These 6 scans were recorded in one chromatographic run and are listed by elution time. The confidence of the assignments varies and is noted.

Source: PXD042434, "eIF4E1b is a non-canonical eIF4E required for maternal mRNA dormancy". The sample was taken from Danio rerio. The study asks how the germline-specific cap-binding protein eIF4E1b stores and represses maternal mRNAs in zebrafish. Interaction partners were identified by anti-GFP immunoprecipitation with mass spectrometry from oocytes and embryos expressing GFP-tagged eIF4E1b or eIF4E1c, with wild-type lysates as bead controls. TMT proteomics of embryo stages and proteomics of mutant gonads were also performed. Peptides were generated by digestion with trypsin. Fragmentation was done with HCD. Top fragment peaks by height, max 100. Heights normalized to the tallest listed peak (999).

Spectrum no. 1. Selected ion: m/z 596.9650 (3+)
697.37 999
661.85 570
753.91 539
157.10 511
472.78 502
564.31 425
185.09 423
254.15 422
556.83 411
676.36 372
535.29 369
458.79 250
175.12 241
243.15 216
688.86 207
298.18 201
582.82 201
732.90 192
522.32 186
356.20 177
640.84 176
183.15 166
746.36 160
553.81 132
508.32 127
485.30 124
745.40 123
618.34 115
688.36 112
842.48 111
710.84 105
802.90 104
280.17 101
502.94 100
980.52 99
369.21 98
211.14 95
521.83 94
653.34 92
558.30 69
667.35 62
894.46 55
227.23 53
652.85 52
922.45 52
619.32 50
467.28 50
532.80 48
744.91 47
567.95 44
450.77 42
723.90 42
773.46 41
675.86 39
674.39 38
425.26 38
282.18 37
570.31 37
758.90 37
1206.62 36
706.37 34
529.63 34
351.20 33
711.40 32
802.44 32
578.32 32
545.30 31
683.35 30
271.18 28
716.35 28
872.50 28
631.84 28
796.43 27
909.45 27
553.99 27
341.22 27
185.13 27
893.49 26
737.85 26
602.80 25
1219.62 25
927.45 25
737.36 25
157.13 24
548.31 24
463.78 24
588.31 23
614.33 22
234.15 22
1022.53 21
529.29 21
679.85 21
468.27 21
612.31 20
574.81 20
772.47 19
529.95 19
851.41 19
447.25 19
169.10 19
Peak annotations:
| m/z | ion |
|---|---|
| 175.12 | y1+ +R |
| 485.30 | y4+ +PGR |
| 243.15 | y4++ |
| 711.40 | y6+ +PE |
| 356.20 | y6++ |
| 602.80 | y10++ |
| 710.84 | y12++ +SE |
| 746.36 | y13++ +A |
| 802.90 | y14++ +L |
| 567.95 | y15+++ +P |
| 185.09 | b2+ +SP |
| 298.18 | b3+ +L |
| 369.21 | b4+ +A |
| 467.28 | y4-H2O+ |
| 468.27 | y4-NH3+ |
| 553.81 | y10-H3PO4++ |
| 618.34 | y11-H3PO4++ |
| 661.85 | y12-H3PO4++ |
| 697.37 | y13-H3PO4++ |
| 737.36 | y13-H2O++ |
| 737.85 | y13-NH3++ |
| 753.91 | y14-H3PO4++ |
| 802.44 | y15-H3PO4++ |
| 280.17 | b3-H2O+ |
| 351.20 | b4-H2O+ |
| 893.49 | b9-H2O+ |
| 447.25 | b9-H2O++ |
| 980.52 | b10-H3PO4+ |
| 1206.62 | b12-H3PO4+ |
| 758.90 | b15-H3PO4++ |
| 157.10 | a2+ |
| 341.22 | a4+ |
| 564.31 | precursor-H3PO4+++ |
| 157.13 | internal LA-CO |
| 183.15 | internal PL-CO |
| 185.13 | internal LA |
| 211.14 | internal PL |
| 282.18 | internal PLA |
Proposed peptides:
1) SPLASEGRLS(ph)PEPGRR (high)
Mods: phosphorylation on S10
Order not fixed by the main ion series: S5-E6, G7-S10, P11-E12, P13-R15

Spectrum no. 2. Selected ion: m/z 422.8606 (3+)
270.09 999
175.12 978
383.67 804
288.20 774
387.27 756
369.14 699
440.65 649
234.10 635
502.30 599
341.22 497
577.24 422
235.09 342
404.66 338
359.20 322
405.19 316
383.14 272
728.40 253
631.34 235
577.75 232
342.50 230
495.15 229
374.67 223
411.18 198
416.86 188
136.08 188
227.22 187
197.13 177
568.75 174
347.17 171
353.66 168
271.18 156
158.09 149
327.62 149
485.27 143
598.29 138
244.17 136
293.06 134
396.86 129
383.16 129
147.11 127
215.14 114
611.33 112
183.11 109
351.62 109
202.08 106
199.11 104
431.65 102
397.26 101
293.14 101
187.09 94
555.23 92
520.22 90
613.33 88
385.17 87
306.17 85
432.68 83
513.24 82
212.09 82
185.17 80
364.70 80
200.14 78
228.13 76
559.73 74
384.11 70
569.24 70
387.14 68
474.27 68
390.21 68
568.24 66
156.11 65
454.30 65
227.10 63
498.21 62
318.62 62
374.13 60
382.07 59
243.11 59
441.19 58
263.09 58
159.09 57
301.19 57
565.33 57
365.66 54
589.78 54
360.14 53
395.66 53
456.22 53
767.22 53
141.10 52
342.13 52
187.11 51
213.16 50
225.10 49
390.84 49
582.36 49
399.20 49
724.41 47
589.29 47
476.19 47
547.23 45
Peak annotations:
| m/z | ion |
|---|---|
| 175.12 | y1+ +R |
| 288.20 | y2+ +I |
| 387.27 | y3+ +V |
| 502.30 | y4+ +D |
| 631.34 | y5+ +E |
| 728.40 | y6+ +P |
| 364.70 | y6++ |
| 441.19 | y7++ +D(ca) |
| 520.22 | y9++ +GT |
| 577.24 | y10++ +N |
| 385.17 | y10+++ |
| 228.13 | b2+ +LN |
| 158.09 | y1-NH3+ |
| 271.18 | y2-NH3+ |
| 485.27 | y4-NH3+ |
| 613.33 | y5-H2O+ |
| 432.68 | y7-NH3++ |
| 568.24 | y10-H2O++ |
| 200.14 | a2+ |
| 416.86 | precursor-H2O+++ |
| 342.13 | internal PED |
Proposed peptides:
1) LNGTDPEDVIR and a calcium ion in place of two protons (+37.947 Da), position not fixed by the fragments (high)

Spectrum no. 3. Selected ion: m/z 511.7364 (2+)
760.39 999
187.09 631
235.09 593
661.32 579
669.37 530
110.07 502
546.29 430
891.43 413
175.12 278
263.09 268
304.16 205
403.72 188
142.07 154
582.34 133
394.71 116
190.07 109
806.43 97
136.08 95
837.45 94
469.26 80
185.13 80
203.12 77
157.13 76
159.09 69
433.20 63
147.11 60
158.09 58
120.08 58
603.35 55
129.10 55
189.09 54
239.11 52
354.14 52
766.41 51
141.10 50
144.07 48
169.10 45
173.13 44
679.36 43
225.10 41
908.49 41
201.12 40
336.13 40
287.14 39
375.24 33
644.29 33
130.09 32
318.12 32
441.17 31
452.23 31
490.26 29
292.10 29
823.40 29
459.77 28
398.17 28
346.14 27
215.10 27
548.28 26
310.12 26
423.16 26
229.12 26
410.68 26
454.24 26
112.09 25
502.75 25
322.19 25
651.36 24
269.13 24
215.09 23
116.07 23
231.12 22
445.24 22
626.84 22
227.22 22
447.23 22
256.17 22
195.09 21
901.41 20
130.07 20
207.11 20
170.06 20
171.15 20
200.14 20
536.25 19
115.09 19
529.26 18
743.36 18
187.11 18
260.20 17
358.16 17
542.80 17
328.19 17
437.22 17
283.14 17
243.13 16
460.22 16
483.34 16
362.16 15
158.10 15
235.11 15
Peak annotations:
| m/z | ion |
|---|---|
| 175.12 | y1+ +R |
| 304.16 | y2+ +E |
| 433.20 | y3+ +E |
| 546.29 | y4+ +L |
| 661.32 | y5+ +D |
| 760.39 | y6+ +V |
| 891.43 | y7+ +M |
| 263.09 | b2+ +MM |
| 362.16 | b3+ +V |
| 158.09 | y1-NH3+ |
| 287.14 | y2-NH3+ |
| 529.26 | y4-NH3+ |
| 644.29 | y5-NH3+ |
| 743.36 | y6-NH3+ |
| 235.09 | a2+ |
| 187.11 | internal VD-CO |
| 201.12 | internal DL-CO |
| 203.12 | internal MV-CO |
| 215.10 | internal VD |
| 229.12 | internal DL |
| 231.12 | internal MV |
| 243.13 | internal LE |
| 328.19 | internal VDL |
| 346.14 | internal MVD |
| 358.16 | internal DLE |
| 112.09 | R-NH3 immonium |
Proposed peptides:
1) MMVDLEER (very high)
Mods: none
Termini: one end was not made by the enzyme
Order not fixed by the main ion series: none

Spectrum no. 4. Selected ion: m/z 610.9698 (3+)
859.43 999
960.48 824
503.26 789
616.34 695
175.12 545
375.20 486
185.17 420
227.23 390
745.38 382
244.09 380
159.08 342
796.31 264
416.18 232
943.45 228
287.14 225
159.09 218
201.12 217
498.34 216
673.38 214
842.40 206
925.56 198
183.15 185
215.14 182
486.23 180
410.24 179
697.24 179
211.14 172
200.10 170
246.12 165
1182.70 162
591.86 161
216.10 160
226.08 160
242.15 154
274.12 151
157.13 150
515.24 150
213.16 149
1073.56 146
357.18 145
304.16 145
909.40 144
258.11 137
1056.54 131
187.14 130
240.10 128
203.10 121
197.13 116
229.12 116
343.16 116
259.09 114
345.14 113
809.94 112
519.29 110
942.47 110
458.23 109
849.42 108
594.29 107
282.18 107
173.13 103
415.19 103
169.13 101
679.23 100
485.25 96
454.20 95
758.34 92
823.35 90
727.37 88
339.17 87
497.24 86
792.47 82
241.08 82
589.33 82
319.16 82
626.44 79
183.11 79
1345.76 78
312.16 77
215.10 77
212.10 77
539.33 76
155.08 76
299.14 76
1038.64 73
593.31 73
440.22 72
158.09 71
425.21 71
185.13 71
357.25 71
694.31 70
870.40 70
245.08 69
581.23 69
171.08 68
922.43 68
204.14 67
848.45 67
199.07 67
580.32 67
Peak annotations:
| m/z | ion |
|---|---|
| 175.12 | y1+ +R |
| 304.16 | y2+ +E |
| 375.20 | y3+ +A |
| 503.26 | y4+ +Q |
| 616.34 | y5+ +L |
| 745.38 | y6+ +E |
| 859.43 | y7+ +N |
| 960.48 | y8+ +T |
| 1073.56 | y9+ +L |
| 159.08 | b2+ +SA |
| 287.14 | b3+ +Q |
| 416.18 | b4+ +Q(deam) |
| 515.24 | b5+ +V |
| 758.34 | b7+ +DQ |
| 158.09 | y1-NH3+ |
| 485.25 | y4-H2O+ |
| 486.23 | y4-NH3+ |
| 727.37 | y6-H2O+ |
| 842.40 | y7-NH3+ |
| 942.47 | y8-H2O+ |
| 943.45 | y8-NH3+ |
| 1056.54 | y9-NH3+ |
| 497.24 | b5-H2O+ |
| 187.14 | internal LT-CO |
| 197.13 | internal LT-H2O |
| 200.10 | internal AQ |
| 201.12 | internal Q(deam)V-CO |
| 215.10 | internal VD |
| 215.14 | internal LT |
| 216.10 | internal TN |
| 229.12 | internal Q(deam)V |
| 242.15 | internal QL |
| 244.09 | internal DQ |
| 258.11 | internal QQ(deam) |
| 343.16 | internal VDQ |
| 345.14 | internal TNE |
| 357.18 | internal QQ(deam)V |
| 458.23 | internal DQLT |
Proposed peptides:
1) SAQQ(deam)VDQLTNELQAER (moderate)
2) SAQ(deam)QVDQLTNELQAER (very low)

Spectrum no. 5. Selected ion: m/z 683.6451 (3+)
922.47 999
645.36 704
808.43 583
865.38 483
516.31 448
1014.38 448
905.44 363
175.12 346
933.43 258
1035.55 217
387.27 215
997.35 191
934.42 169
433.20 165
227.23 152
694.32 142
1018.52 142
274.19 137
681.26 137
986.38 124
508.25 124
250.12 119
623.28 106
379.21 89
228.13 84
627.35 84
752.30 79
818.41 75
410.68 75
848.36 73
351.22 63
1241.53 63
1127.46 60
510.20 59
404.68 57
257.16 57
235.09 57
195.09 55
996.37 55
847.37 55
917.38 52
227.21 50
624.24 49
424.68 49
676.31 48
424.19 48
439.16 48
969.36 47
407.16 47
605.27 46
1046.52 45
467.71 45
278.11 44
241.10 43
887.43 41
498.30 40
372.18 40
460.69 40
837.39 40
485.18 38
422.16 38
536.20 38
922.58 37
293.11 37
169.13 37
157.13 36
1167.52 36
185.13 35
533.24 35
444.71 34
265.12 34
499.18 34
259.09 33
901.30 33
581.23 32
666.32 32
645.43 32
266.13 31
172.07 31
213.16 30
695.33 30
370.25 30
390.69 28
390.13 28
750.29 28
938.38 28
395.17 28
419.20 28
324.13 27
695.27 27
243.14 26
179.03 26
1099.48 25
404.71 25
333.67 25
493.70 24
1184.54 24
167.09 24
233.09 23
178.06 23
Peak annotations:
| m/z | ion |
|---|---|
| 175.12 | y1+ +R |
| 274.19 | y2+ +V |
| 387.27 | y3+ +L |
| 516.31 | y4+ +E |
| 645.36 | y5+ +E |
| 808.43 | y6+ +Y |
| 404.71 | y6++ |
| 922.47 | y7+ +N |
| 1035.55 | y8+ +I |
| 1184.54 | y9+ +C[+45.9877] |
| 185.13 | b2+ +LA |
| 379.21 | b4+ +GH |
| 508.25 | b5+ +E |
| 623.28 | b6+ +D |
| 694.32 | b7+ +A |
| 404.68 | b8++ +N |
| 865.38 | b9+ +G |
| 433.20 | b9++ |
| 1014.38 | b10+ +C[+45.9877] |
| 1127.46 | b11+ +I |
| 257.16 | y2-NH3+ |
| 370.25 | y3-NH3+ |
| 498.30 | y4-H2O+ |
| 627.35 | y5-H2O+ |
| 905.44 | y7-NH3+ |
| 1018.52 | y8-NH3+ |
| 1167.52 | y9-NH3+ |
| 605.27 | b6-H2O+ |
| 676.31 | b7-H2O+ |
| 847.37 | b9-H2O+ |
| 848.36 | b9-NH3+ |
| 424.19 | b9-H2O++ |
| 424.68 | b9-NH3++ |
| 996.37 | b10-H2O+ |
| 997.35 | b10-NH3+ |
| 499.18 | b10-NH3++ |
| 157.13 | a2+ |
| 351.22 | a4+ |
| 666.32 | a7+ |
| 837.39 | a9+ |
| 986.38 | a10+ |
| 167.09 | internal GH-CO |
| 172.07 | internal NG |
| 195.09 | internal GH |
| 213.16 | internal LV |
| 228.13 | internal IN |
| 243.14 | internal EL |
| 250.12 | internal NY-CO |
| 259.09 | internal EE |
| 265.12 | internal YE-CO |
| 266.13 | internal AGH |
| 278.11 | internal NY |
| 293.11 | internal YE |
| 324.13 | internal GHE |
| 372.18 | internal EEL |
| 395.17 | internal AGHE |
| 407.16 | internal NYE |
| 422.16 | internal YEE |
| 439.16 | internal GHED |
| 536.20 | internal NYEE |
Proposed peptides:
1) LAGHEDANGC[+45.9877]INYEELVR (high)

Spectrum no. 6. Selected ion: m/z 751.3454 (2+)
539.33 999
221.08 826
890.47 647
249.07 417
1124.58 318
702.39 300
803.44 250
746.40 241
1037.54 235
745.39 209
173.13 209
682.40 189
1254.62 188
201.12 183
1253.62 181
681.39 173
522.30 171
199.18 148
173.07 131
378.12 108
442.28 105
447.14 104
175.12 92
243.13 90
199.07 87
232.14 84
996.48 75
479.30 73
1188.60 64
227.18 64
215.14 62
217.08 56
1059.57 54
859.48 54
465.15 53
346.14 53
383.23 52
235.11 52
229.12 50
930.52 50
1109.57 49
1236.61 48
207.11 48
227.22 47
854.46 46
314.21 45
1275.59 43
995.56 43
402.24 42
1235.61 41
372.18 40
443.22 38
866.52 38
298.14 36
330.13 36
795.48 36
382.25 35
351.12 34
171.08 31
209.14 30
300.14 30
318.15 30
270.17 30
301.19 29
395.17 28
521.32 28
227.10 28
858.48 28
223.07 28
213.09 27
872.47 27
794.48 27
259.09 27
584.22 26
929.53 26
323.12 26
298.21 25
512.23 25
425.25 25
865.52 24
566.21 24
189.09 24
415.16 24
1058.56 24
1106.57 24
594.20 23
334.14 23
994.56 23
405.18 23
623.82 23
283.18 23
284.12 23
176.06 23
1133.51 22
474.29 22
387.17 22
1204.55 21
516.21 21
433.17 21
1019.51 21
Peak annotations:
| m/z | ion |
|---|---|
| 175.12 | y1+ +R |
| 232.14 | y2+ +G |
| 442.28 | y4+ +PL |
| 539.33 | y5+ +P |
| 702.39 | y6+ +Y |
| 803.44 | y7+ +T |
| 890.47 | y8+ +S |
| 1037.54 | y9+ +F |
| 1124.58 | y10+ +S |
| 1253.62 | y11+ +E |
| 249.07 | b2+ +C[+45.9877]V |
| 378.12 | b3+ +E |
| 465.15 | b4+ +S |
| 425.25 | y4-NH3+ |
| 522.30 | y5-NH3+ |
| 872.47 | y8-H2O+ |
| 1106.57 | y10-H2O+ |
| 1235.61 | y11-H2O+ |
| 447.14 | b4-H2O+ |
| 594.20 | b5-H2O+ |
| 221.08 | a2+ |
| 171.08 | internal ST-H2O |
| 189.09 | internal ST |
| 199.07 | internal ES-H2O |
| 201.12 | internal VE-CO |
| 207.11 | internal SF-CO |
| 217.08 | internal ES |
| 229.12 | internal VE |
| 235.11 | internal SF |
| 1236.61 | y11-H2O+ isotope |
| 1254.62 | y11+ isotope |
Proposed peptides:
1) C[+45.9877]VESFSTYPPLGR (high)